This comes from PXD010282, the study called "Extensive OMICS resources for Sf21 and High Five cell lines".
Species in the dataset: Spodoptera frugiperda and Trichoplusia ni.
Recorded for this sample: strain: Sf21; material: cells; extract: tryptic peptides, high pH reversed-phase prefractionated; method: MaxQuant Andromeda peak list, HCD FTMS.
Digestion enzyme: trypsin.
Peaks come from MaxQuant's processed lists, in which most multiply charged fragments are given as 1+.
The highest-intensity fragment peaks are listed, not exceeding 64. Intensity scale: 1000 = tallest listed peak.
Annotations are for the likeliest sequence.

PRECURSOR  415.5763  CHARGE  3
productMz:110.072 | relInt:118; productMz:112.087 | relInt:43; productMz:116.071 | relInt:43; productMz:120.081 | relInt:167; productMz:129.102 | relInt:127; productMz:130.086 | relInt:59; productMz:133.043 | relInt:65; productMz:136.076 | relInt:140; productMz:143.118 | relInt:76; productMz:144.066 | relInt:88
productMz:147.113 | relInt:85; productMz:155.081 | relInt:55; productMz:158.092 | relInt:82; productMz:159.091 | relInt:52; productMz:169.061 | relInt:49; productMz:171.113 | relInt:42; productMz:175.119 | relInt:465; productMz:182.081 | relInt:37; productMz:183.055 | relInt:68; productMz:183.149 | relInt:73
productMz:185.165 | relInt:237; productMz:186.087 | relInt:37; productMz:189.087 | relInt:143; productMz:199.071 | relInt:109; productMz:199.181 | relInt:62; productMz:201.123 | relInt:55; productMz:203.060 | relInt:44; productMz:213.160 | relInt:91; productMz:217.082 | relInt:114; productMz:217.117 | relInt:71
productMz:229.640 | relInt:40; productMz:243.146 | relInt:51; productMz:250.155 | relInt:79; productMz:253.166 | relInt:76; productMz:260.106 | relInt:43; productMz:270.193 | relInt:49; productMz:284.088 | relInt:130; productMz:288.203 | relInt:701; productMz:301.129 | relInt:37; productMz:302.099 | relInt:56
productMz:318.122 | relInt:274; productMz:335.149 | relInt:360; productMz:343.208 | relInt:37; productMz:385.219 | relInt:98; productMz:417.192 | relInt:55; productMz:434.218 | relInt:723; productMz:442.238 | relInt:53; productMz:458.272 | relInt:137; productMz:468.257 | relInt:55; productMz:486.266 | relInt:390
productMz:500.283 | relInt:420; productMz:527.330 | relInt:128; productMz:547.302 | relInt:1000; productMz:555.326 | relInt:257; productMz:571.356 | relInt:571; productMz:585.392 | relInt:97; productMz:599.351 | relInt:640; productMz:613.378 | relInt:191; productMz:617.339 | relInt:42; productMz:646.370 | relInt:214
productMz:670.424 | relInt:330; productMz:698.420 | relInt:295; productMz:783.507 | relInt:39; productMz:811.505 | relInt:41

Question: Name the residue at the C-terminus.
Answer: R, arginine.

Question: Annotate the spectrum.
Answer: y4 547.302 | y3 434.218 | b5 599.351 | a5 571.356 | y1 175.119 | b4 486.266 | y2 335.149 | a6 670.424 | b6 698.420 | y2-NH3 318.122 | int LV-CO 185.165 | y5 646.370 | int DT-CO 189.087 | a4 458.272 | int DT 217.082 | int DT-H2O 199.071 | b3 385.219 | int LV 213.160 | y1-NH3 158.092 | b2-NH3 253.166 | imm(C(cam)) 133.043 | y3-NH3 417.192 | b4-H2O 468.257 | b2 270.193 | imm(R-NH3) 112.087 | int VC[Carbamidomethyl] 260.106 | b7 811.505 | a7 783.507

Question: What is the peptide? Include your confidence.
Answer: IRDTLVLVC[Carbamidomethyl]R [very strong, 99%]

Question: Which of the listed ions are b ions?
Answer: b2, b3, b4, b5, b6 and b7.

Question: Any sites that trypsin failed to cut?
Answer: The enzyme failed to cut after R2, giving a count of 1.

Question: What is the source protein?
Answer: Fanconi anemia group I protein homolog isoform X1 (LOC118264521, A0A9R0F3L4, Spodoptera frugiperda), residues 534 to 543; it is shared, with other genes numbering 1.

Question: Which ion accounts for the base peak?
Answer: The peak at m/z 547.302 is the ion y4, which here means the last 4 residues (LVCR), charge 1+.